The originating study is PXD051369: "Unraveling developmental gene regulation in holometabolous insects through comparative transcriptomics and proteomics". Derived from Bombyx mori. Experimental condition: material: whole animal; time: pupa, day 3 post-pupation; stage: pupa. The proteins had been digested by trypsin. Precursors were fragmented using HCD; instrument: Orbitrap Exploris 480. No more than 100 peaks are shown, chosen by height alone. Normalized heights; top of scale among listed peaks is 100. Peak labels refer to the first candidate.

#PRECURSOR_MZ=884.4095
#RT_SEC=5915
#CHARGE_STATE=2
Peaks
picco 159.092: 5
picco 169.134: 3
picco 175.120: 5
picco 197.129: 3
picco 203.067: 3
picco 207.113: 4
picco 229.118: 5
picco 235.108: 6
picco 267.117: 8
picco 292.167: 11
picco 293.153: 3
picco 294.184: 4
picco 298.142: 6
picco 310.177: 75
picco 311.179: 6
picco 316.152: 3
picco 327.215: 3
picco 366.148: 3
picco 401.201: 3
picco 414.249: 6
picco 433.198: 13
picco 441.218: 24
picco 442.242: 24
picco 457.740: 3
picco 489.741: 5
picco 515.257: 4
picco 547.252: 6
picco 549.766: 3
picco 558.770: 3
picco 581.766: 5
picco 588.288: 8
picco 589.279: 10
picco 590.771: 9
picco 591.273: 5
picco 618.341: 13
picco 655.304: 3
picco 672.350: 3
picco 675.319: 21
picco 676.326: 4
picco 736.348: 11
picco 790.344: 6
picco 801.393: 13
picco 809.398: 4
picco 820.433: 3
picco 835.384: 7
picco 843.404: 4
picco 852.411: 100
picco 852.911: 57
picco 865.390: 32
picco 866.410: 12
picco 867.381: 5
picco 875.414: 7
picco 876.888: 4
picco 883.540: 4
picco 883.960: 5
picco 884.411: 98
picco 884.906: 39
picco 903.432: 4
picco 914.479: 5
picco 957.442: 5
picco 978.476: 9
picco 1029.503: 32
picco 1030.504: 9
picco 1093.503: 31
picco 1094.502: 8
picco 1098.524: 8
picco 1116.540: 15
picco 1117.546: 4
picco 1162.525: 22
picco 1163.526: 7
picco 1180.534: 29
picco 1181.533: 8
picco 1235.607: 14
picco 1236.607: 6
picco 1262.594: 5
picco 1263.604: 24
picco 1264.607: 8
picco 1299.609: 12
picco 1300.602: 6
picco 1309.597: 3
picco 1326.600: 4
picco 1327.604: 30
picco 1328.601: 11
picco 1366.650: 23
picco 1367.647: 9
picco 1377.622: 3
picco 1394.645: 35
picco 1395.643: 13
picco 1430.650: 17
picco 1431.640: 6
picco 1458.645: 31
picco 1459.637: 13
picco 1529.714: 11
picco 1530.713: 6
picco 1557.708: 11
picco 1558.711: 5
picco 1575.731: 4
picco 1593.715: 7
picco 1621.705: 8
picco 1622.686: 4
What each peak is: [(203.07, "internal DS"), (207.11, "internal SF-28"), (229.12, "internal LD"), (235.11, "internal SF"), (292.17, "y2-18"), (293.15, "y2-17"), (298.14, "internal LDS-18"), (310.18, "y2"), (311.18, "y2 isotope"), (316.15, "internal LDS"), (327.22, "b2"), (366.15, "internal SFM"), (414.25, "a3"), (433.20, "b6^2"), (441.22, "y3"), (442.24, "b3"), (489.74, "b7^2"), (547.25, "b8^2"), (581.77, "b9-18^2"), (588.29, "y4"), (589.28, "b4"), (590.77, "b9^2"), (591.27, "b9^2 isotope"), (655.30, "b10-18^2"), (672.35, "b5-64"), (675.32, "y5"), (676.33, "y5 isotope"), (736.35, "b5"), (790.34, "y6"), (801.39, "b6-64"), (852.41, "p-64^2"), (852.91, "p-64^2 isotope"), (865.39, "b6"), (884.41, "p^2"), (884.91, "p^2 isotope"), (903.43, "y7"), (914.48, "b7-64"), (978.48, "b7"), (1029.50, "b8-64"), (1030.50, "b8-64 isotope"), (1093.50, "b8"), (1094.50, "b8 isotope"), (1116.54, "b9-64"), (1117.55, "b9-64 isotope"), (1162.53, "b9-18"), (1163.53, "b9-18 isotope"), (1180.53, "b9"), (1181.53, "b9 isotope"), (1263.60, "b10-64"), (1264.61, "b10-64 isotope"), (1299.61, "a10"), (1300.60, "a10 isotope"), (1309.60, "b10-18"), (1327.60, "b10"), (1328.60, "b10 isotope"), (1394.65, "b11-64"), (1395.64, "b11-64 isotope"), (1430.65, "a11"), (1458.65, "b11"), (1459.64, "b11 isotope"), (1557.71, "b12-64"), (1558.71, "b12-64 isotope"), (1593.72, "a12"), (1621.71, "b12")]
ID: [Carbamidomethyl]-RLDM[Oxidation]FELDSFMYK 50%; or RLD[Carbamidomethyl]M[Oxidation]FELDSFMYK 5%
These differ only in where the modification sits.
Measured neutral mass: 1766.804 Da